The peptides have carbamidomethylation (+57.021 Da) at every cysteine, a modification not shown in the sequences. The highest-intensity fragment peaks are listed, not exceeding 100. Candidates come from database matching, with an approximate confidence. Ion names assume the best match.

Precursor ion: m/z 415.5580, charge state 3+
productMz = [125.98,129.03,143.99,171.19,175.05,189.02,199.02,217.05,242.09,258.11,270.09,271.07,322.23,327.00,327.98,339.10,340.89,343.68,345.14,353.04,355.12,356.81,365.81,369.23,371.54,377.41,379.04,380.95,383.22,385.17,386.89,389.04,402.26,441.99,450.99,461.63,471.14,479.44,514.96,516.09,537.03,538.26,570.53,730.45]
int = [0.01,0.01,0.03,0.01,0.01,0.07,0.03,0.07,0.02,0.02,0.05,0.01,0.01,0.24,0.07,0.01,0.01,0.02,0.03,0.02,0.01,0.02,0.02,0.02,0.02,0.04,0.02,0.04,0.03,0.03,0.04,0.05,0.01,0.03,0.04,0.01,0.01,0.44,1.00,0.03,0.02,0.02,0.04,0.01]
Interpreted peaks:
189.02,a2
199.02,b2-H2O
217.05,b2
327.00,b4-H2O
385.17,y4-NH3
386.89,y7 2+
479.44,y9 2+ or b10 2+
514.96,y10 2+
Plausible peptides:
1) DTAGQEKLGGLR [near certain]
Modified residues: none | Molecular formula: C51H89N17O19 | Theoretical neutral mass: 1243.6521 Da | Matched intensity: 69% | Bond coverage: 2 of 11 | Protein: GTP-binding nuclear protein spi1 (spi1, P28748) | Measured neutral mass: 1243.652 Da | Residues whose order the peaks leave open: D1-T2, A3-Q5, E6-R12

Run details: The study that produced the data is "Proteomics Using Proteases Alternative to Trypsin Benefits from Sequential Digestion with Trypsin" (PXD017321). The sample comes from Schizosaccharomyces pombe OY26. Sample conditions: strain: oy26; material: whole cell lysate; extract: in-gel digest with AspN. Digestion of the proteins employed Asp-N. Acquisition: CID on LTQ Orbitrap Elite. Fragment tolerance: 0.5 m/z.